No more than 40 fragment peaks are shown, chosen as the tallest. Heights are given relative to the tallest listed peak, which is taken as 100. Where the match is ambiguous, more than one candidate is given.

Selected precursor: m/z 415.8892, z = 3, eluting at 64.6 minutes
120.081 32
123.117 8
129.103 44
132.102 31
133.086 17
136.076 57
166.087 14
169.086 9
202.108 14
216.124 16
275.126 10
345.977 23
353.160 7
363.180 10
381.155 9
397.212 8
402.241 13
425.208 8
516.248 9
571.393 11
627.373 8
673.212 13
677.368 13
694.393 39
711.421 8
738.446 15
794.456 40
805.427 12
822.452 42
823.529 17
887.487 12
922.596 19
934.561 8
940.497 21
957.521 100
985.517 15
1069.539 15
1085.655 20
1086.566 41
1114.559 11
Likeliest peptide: RMHLRQYEL (0.98)
Chemical formula: C54H88N18O14S; Theoretical neutral mass: 1244.6448 Da; Precursor error: +0.8 ppm; Explained intensity: 53%; Source protein: Guanine nucleotide-binding protein G(s) subunit alpha isoforms short (GNAS, P63092); Residues: 385-393; Taxon: Homo sapiens; Residues the ladder does not order: R1-H3, L4-R5
Peaks accounted for: 957.521 a7, 136.076 immonium Y, 822.452 b6, 1086.566 a8, 794.456 a6, 694.393 b5, 132.102 y1, 940.497 y7-H2O, 985.517 b7, 677.368 b5-NH3, 805.427 b6-NH3, 1114.559 b8, 397.212 a3, 425.208 b3

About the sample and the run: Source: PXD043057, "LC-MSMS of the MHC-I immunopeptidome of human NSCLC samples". The sample was taken from Homo sapiens. Experimental condition: material: lung tumor tissue; clinical group: non-small cell lung carcinoma; extract: MHC class I immunoprecipitation (W6/32), eluted peptides. Which protease was used? None; the peptides were measured undigested. MS used: orbitrap.